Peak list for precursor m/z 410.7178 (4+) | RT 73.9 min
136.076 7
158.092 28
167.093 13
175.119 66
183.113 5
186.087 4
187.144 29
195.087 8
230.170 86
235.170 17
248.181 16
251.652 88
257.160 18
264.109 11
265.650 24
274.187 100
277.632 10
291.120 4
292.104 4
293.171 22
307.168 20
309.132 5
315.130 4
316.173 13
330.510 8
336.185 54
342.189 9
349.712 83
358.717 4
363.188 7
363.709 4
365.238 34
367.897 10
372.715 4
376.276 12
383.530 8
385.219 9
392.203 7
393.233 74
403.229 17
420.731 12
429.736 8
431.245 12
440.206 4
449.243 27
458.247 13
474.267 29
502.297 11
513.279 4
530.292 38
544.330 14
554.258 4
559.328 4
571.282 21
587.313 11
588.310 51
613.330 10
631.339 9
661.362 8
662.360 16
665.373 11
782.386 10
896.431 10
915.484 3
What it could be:
1. (tmt)-YHTINGHNAEVR | confident
Formula: C68[13C]4H111N22[15N]O21
Theoretical neutral mass: 1638.8429 Da
Error: -0.5 ppm
Matched intensity: 62%
Bond coverage: 11 of 11
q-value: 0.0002
Organism: Homo sapiens
Order not shown by the fragments: none
Peak labels:
136.076 7 immonium Y
158.092 28 y1-NH3
167.093 13 internal GH-CO
175.119 66 y1
183.113 5 unknown
186.087 4 internal NA
187.144 29 unknown
195.087 8 internal GH
230.170 86 tag ion
235.170 17 unknown
248.181 16 unknown
251.652 88 unknown
257.160 18 y2-NH3
264.109 11 unknown
265.650 24 b2++
274.187 100 y2
277.632 10 unknown
291.120 4 unknown
292.104 4 unknown
293.171 22 unknown
307.168 20 b3-H2O++
309.132 5 internal NGH
315.130 4 internal NAE
316.173 13 b3++
330.510 8 unknown
336.185 54 unknown
342.189 9 unknown
349.712 83 unknown
358.717 4 unknown
363.188 7 y6++
363.709 4 b4-H2O++
365.238 34 a1
367.897 10 unknown
372.715 4 b4++
376.276 12 unknown
383.530 8 unknown
385.219 9 y3-H2O
392.203 7 unknown
393.233 74 b1
403.229 17 y3
420.731 12 b5-H2O++
429.736 8 b5++
431.245 12 unknown
440.206 4 y8-NH3++
449.243 27 b6-H2O++
458.247 13 b6++
474.267 29 y4
502.297 11 a2
513.279 4 unknown
530.292 38 b2
544.330 14 unknown
554.258 4 unknown
559.328 4 unknown
571.282 21 y5-NH3
587.313 11 unknown
588.310 51 y5
613.330 10 b3-H2O
631.339 9 b3
661.362 8 unknown
662.360 16 unknown
665.373 11 unknown
782.386 10 y7
896.431 10 y8
915.484 3 b6

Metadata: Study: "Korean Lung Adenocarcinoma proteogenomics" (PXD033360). This sample is of Homo sapiens origin. Experimental condition: material: lung tissue; clinical group: never-smoker lung adenocarcinoma without EGFR or ALK alteration; extract: tryptic peptides, high-pH reversed-phase fraction, global proteome; fraction: 10. Proteins were proteolysed with trypsin. For these measurements the instrument was Q Exactive and fragmentation was done by HCD.